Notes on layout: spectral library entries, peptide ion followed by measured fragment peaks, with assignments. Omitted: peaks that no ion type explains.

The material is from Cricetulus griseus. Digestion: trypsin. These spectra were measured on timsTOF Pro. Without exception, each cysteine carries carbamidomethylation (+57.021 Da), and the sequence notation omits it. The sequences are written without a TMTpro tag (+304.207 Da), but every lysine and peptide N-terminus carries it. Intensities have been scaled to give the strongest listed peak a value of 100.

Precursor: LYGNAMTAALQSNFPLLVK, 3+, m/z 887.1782
101.071	7	immonium Q
120.082	25	immonium F
136.077	30	immonium Y
183.149	28	int(PL-CO)
202.082	5	int(SN)
211.143	10	int(PL)
324.228	4	int(PLL)
349.152	9	int(SNF)
451.320	32	y1
510.843	5	y6++
550.388	40	y2
581.356	6	b2
663.471	35	y3
752.426	32	b4
776.562	8	y4
823.463	54	b5
873.609	100	y5
954.503	28	b6
1020.672	7	y6
1037.540	37	b7-H2O
1055.547	33	b7
1108.578	62	b8-H2O
1126.584	26	b8
1134.712	4	y7
1197.624	46	b9
1221.753	4	y8
1310.718	12	b10
1525.804	13	b12
1786.910	37	b14
Est. probability: 99%